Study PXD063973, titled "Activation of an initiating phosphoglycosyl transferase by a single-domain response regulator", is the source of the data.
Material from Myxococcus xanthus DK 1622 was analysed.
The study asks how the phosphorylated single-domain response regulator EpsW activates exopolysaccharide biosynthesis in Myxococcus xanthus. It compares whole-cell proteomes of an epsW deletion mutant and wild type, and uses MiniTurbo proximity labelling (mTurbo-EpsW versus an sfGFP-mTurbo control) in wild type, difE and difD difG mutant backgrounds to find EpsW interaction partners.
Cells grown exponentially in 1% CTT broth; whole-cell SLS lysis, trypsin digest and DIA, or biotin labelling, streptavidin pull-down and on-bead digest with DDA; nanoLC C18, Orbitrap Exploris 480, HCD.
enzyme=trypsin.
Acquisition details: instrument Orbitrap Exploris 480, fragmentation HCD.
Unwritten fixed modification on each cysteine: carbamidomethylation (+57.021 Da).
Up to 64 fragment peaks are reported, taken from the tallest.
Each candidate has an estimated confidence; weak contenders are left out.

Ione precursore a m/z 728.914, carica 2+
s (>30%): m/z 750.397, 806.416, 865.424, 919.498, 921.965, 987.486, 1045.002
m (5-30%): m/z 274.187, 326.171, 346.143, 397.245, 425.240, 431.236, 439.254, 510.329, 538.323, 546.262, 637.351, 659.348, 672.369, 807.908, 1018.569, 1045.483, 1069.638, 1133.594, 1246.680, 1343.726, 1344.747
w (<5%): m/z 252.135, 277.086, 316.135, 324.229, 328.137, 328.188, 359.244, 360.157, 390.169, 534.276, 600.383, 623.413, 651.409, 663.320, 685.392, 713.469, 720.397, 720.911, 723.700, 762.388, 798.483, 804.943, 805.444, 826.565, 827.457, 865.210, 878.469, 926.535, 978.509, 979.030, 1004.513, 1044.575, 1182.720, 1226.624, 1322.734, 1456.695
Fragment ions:
- 324.229: b3
- 326.171: PID internal
- 328.188: IDV internal
- 425.240: PIDV internal
- 431.236: y4
- 439.254: b4
- 510.329: a5
- 538.323: b5
- 546.262: y5
- 623.413: a6
- 651.409: b6
- 659.348: y6
- 672.369: y12^2
- 685.392: PIDVLF internal
- 720.397: precursor-NH3^2
- 798.483: b7
- 806.416: y7
- 919.498: y8
- 1018.569: y9
- 1133.594: y10
- 1246.680: y11
- 1343.726: y12
Peptide call: IPIDVLFLDAQGR (prob. 99%)
Modified residues: none | Elemental formula: C67H109N17O19 | Matched intensity: 43% | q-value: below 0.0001 | From protein: DUF192 domain-containing protein (MXAN_2045, Q1DAP9) | Protein positions: 58-70 | Observed mass: 1455.813 Da | Order taken from the database: A10-R13